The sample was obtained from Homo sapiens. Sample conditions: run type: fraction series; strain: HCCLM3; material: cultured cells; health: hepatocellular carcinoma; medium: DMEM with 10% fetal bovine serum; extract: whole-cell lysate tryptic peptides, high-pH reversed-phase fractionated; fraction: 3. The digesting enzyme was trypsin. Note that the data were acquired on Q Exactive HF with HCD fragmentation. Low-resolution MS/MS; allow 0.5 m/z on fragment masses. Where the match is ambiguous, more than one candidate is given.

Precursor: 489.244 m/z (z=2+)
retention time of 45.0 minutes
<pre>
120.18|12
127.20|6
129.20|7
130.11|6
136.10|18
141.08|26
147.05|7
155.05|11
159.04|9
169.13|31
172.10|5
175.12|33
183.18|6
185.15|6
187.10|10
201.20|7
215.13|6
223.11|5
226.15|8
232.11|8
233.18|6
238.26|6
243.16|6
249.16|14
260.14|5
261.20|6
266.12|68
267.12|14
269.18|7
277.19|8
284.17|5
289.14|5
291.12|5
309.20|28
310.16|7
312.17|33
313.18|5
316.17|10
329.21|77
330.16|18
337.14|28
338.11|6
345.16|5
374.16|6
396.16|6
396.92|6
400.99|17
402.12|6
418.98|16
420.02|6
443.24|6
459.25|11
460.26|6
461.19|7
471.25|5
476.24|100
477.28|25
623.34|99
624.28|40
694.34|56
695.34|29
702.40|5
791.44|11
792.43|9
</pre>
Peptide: EGPAFFPGR
Certainty: almost certain, 99%
PTMs: none
Molecular formula: C46H64N12O12
Calculated monoisotopic mass: 976.4767 Da
Matched intensity: 64%
Bonds covered: 7 of 8
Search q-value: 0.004
Protein: Phenylalanine--tRNA ligase beta subunit (FARSB, Q9NSD9)
Species: Homo sapiens
Matched peaks:
120.18: Imm-F
159.04: a2+
169.13: b2-H2O+
175.12: y1+
187.10: b2+
215.13: y2-NH3+
232.11: y2+
266.12: b3-H2O+
284.17: b3+
312.17: y5++ or y3-NH3+
329.21: y3+
337.14: b4-H2O+
459.25: y4-NH3+
476.24: y4+
477.28: y4+ M+1
623.34: y5+
624.28: y5+ M+1
694.34: y6+
695.34: y6+ M+1
791.44: y7+